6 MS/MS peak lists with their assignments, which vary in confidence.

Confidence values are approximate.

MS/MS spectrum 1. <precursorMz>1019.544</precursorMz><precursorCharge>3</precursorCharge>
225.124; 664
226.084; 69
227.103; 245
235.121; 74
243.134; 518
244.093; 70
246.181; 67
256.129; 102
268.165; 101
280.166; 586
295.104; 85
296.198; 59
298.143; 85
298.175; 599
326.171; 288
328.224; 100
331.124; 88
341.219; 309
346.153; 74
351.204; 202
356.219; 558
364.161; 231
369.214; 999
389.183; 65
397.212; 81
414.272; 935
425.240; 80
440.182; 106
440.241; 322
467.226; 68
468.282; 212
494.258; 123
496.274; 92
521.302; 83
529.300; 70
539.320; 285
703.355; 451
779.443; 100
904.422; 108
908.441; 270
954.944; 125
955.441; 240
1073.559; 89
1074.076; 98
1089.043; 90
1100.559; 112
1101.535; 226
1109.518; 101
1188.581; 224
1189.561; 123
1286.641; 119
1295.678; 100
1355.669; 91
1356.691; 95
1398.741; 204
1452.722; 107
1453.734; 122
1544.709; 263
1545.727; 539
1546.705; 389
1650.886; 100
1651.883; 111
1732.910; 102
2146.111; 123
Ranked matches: {"PSLAVAVDSAPEVAVKEDLETGVHLDPAVK": "90%"}
Annotated peaks:
225.124; 664 unknown
226.084; 69 unknown
227.103; 245 unknown
235.121; 74 unknown
243.134; 518 unknown
244.093; 70 unknown
246.181; 67 y2
256.129; 102 int. SAP
268.165; 101 int. PAV
280.166; 586 b3-H2O
295.104; 85 unknown
296.198; 59 unknown
298.143; 85 int. APE
298.175; 599 b3
326.171; 288 int. PEV
328.224; 100 unknown
331.124; 88 unknown
341.219; 309 a4
346.153; 74 unknown
351.204; 202 b4-H2O
356.219; 558 unknown
364.161; 231 unknown
369.214; 999 b4
389.183; 65 unknown
397.212; 81 int. APEV
414.272; 935 y4
425.240; 80 unknown
440.182; 106 unknown
440.241; 322 unknown
467.226; 68 unknown
468.282; 212 b5
494.258; 123 unknown
496.274; 92 int. PEVAV
521.302; 83 b6-H2O
529.300; 70 y5
539.320; 285 b6
703.355; 451 unknown
779.443; 100 y7
904.422; 108 unknown
908.441; 270 unknown
954.944; 125 unknown
955.441; 240 unknown
1073.559; 89 y20^2+
1074.076; 98 unknown
1089.043; 90 unknown
1100.559; 112 unknown
1101.535; 226 unknown
1109.518; 101 unknown
1188.581; 224 unknown
1189.561; 123 unknown
1286.641; 119 unknown
1295.678; 100 unknown
1355.669; 91 unknown
1356.691; 95 unknown
1398.741; 204 unknown
1452.722; 107 unknown
1453.734; 122 unknown
1544.709; 263 unknown
1545.727; 539 unknown
1546.705; 389 unknown
1650.886; 100 y15
1651.883; 111 y15 isotope
1732.910; 102 y16-NH3
2146.111; 123 y20

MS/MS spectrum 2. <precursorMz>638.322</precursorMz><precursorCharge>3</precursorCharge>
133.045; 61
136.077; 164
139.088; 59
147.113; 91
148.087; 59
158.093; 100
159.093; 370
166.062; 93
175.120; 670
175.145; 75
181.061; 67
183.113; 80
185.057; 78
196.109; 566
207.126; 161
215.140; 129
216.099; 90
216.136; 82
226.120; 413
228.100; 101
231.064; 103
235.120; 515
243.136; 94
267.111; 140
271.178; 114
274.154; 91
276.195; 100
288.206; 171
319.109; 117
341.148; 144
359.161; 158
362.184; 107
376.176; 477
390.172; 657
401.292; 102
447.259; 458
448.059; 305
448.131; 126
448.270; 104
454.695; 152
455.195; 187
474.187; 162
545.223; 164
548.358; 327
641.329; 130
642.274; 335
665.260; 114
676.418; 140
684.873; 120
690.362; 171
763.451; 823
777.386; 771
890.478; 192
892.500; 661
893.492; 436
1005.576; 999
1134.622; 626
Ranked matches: {"[Formyl]-SKDDAPHELESQFILR": "85%"}
Annotated peaks:
133.045; 61 unknown
136.077; 164 unknown
139.088; 59 unknown
147.113; 91 unknown
148.087; 59 unknown
158.093; 100 y1-NH3
159.093; 370 unknown
166.062; 93 unknown
175.120; 670 y1
175.145; 75 unknown
181.061; 67 unknown
183.113; 80 unknown
185.057; 78 unknown
196.109; 566 unknown
207.126; 161 int. PH-CO
215.140; 129 int. EL-CO
216.099; 90 int. SQ
216.136; 82 a2
226.120; 413 b2-H2O
228.100; 101 unknown
231.064; 103 int. DD
235.120; 515 int. PH
243.136; 94 int. EL
267.111; 140 int. HE
271.178; 114 y2-NH3
274.154; 91 unknown
276.195; 100 unknown
288.206; 171 y2
319.109; 117 unknown
341.148; 144 b3-H2O
359.161; 158 b3
362.184; 107 unknown
376.176; 477 unknown
390.172; 657 b7^2+
401.292; 102 y3
447.259; 458 unknown
448.059; 305 unknown
448.131; 126 unknown
448.270; 104 unknown
454.695; 152 b8^2+
455.195; 187 unknown
474.187; 162 b4
545.223; 164 b5
548.358; 327 y4
641.329; 130 unknown
642.274; 335 b6
665.260; 114 unknown
676.418; 140 y5
684.873; 120 y11^2+
690.362; 171 unknown
763.451; 823 y6
777.386; 771 unknown
890.478; 192 unknown
892.500; 661 y7
893.492; 436 unknown
1005.576; 999 y8
1134.622; 626 y9

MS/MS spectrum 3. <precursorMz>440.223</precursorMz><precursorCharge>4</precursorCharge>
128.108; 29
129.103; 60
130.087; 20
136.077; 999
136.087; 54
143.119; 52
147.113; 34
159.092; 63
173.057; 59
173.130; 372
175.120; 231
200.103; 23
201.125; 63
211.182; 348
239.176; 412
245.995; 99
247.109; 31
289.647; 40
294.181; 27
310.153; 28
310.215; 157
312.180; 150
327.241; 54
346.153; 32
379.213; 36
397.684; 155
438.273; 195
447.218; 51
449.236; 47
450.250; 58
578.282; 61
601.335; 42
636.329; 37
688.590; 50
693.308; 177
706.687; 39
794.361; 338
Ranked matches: {"[Delta:H(2)C(2)]-VLAQYYTVTDEHHR": "85%"}
Annotated peaks:
128.108; 29 unknown
129.103; 60 unknown
130.087; 20 unknown
136.077; 999 imm Y
136.087; 54 unknown
143.119; 52 unknown
147.113; 34 unknown
159.092; 63 unknown
173.057; 59 unknown
173.130; 372 int. TV-CO
175.120; 231 y1
200.103; 23 int. AQ
201.125; 63 int. TV
211.182; 348 a2
239.176; 412 b2
245.995; 99 unknown
247.109; 31 unknown
289.647; 40 y4^2+
294.181; 27 unknown
310.153; 28 unknown
310.215; 157 b3
312.180; 150 y2
327.241; 54 unknown
346.153; 32 unknown
379.213; 36 unknown
397.684; 155 y6^2+
438.273; 195 b4
447.218; 51 y7^2+
449.236; 47 y3
450.250; 58 unknown
578.282; 61 y4
601.335; 42 b5
636.329; 37 unknown
688.590; 50 unknown
693.308; 177 y5
706.687; 39 unknown
794.361; 338 y6

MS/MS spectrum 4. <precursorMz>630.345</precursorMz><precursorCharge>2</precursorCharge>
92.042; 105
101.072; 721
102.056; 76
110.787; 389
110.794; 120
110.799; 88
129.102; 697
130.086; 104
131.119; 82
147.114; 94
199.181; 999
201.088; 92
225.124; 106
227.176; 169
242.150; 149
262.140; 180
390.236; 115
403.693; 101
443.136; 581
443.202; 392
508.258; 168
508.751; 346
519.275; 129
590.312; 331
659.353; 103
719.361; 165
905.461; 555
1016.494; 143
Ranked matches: {"LLQSVEAEKDK": "99%"}
Annotated peaks:
92.042; 105 unknown
101.072; 721 imm Q
102.056; 76 imm E
110.787; 389 unknown
110.794; 120 unknown
110.799; 88 unknown
129.102; 697 y1-H2O
130.086; 104 y1-NH3
131.119; 82 unknown
147.114; 94 y1
199.181; 999 a2
201.088; 92 int. EA
225.124; 106 unknown
227.176; 169 b2
242.150; 149 int. LQ
262.140; 180 y2
390.236; 115 y3
403.693; 101 unknown
443.136; 581 unknown
443.202; 392 unknown
508.258; 168 y9-H2O^2+
508.751; 346 y9-NH3^2+
519.275; 129 y4
590.312; 331 y5
659.353; 103 unknown
719.361; 165 y6
905.461; 555 y8
1016.494; 143 y9-NH3

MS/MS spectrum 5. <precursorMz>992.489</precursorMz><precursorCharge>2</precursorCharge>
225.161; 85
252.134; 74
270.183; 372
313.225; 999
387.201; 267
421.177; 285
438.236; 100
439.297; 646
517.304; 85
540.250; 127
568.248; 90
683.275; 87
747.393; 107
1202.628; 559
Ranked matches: {"LGVC[Trioxidation]FDVPTASVTEIQEK": "40%"}
Annotated peaks:
225.161; 85 unknown
252.134; 74 unknown
270.183; 372 b3
313.225; 999 unknown
387.201; 267 unknown
421.177; 285 b4
438.236; 100 unknown
439.297; 646 unknown
517.304; 85 y4
540.250; 127 a5
568.248; 90 b5
683.275; 87 b6
747.393; 107 y6
1202.628; 559 y11

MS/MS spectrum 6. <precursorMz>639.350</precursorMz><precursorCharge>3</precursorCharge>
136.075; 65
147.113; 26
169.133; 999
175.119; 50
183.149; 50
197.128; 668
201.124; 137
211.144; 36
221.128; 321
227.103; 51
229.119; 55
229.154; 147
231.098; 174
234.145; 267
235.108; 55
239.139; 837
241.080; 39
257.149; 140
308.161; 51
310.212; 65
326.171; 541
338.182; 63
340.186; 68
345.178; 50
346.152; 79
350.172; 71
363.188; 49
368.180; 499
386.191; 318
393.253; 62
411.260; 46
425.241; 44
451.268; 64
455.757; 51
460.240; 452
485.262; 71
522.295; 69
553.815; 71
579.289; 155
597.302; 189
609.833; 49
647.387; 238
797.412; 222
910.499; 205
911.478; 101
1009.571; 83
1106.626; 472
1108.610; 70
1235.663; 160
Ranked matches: {"[Acetyl]-LTEVPVEPVLTVHPESK": "90%"}
Annotated peaks:
136.075; 65 unknown
147.113; 26 y1
169.133; 999 int. VP-CO
175.119; 50 unknown
183.149; 50 unknown
197.128; 668 int. VP
201.124; 137 int. TV
211.144; 36 unknown
221.128; 321 unknown
227.103; 51 int. EP
229.119; 55 int. EV
229.154; 147 a2
231.098; 174 int. TE
234.145; 267 y2
235.108; 55 unknown
239.139; 837 b2-H2O
241.080; 39 unknown
257.149; 140 b2
308.161; 51 int. EVP-H2O
310.212; 65 int. PVL
326.171; 541 int. EVP
338.182; 63 int. TVH
340.186; 68 unknown
345.178; 50 y3-H2O
346.152; 79 unknown
350.172; 71 unknown
363.188; 49 y3
368.180; 499 b3-H2O
386.191; 318 b3
393.253; 62 unknown
411.260; 46 int. PVLT
425.241; 44 int. EVPV
451.268; 64 int. LTVH
455.757; 51 y8^2+
460.240; 452 y4
485.262; 71 b4
522.295; 69 int. PVEPV
553.815; 71 y10^2+
579.289; 155 y5-H2O
597.302; 189 y5
609.833; 49 unknown
647.387; 238 int. PVLTVH
797.412; 222 y7
910.499; 205 y8
911.478; 101 unknown
1009.571; 83 y9
1106.626; 472 y10
1108.610; 70 unknown
1235.663; 160 y11

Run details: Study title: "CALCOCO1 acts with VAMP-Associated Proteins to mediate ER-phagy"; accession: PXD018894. The sample was prepared from Homo sapiens. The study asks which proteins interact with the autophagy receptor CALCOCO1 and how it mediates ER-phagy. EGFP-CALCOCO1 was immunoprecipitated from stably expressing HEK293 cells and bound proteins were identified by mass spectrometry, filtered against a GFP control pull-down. Sample details: strain: Flp-In T-REx HEK293; material: cell lysate; genotype: stable expression of EGFP-CALCOCO1; treatment: bait: EGFP-CALCOCO1; extract: GFP immunoprecipitate. The peptides result from digestion with trypsin. Instrument: Q Exactive, HCD.